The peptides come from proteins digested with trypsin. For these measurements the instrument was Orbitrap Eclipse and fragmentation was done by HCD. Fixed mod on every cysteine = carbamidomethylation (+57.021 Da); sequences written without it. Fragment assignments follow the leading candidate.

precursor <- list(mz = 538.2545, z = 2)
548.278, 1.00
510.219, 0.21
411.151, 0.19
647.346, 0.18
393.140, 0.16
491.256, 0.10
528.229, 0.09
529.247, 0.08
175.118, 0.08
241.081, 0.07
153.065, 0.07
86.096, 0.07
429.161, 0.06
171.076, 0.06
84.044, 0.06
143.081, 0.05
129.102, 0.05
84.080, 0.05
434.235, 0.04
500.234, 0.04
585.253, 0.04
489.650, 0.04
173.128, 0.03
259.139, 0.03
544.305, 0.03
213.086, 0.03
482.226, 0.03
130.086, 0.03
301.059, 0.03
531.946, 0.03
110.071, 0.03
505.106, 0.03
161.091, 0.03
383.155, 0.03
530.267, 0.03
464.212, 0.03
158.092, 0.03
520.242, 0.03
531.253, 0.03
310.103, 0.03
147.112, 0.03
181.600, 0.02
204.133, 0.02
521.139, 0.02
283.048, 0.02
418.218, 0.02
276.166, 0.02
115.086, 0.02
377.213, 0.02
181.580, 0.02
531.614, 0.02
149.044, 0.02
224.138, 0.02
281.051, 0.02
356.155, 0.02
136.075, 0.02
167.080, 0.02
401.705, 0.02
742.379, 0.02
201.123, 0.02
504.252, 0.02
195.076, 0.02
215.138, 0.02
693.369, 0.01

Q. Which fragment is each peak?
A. {"y1": 175.118, "y2": 276.166, "y3": 377.213, "y4": 434.235, "y5": 491.256, "y6": 548.278, "y7": 647.346, "y9(2+)": 418.218, "b2": 241.081, "b4": 429.161, "b5": 528.229, "b6": 585.253, "y1-17": 158.092, "y2-17": 259.139, "y6-18": 530.267, "y6-17": 531.253, "b3-18": 310.103, "b4-18": 411.151, "b5-18": 510.219, "a1": 84.044, "a2": 213.086, "a5": 500.234, "p-18(2+)": 529.247, "internal-TV-28": 173.128, "internal-TV": 201.123}

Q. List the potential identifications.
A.
* [-17.0265]-QESTVGGGTTR 99%

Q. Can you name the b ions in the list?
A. b2, b4, b5 and b6.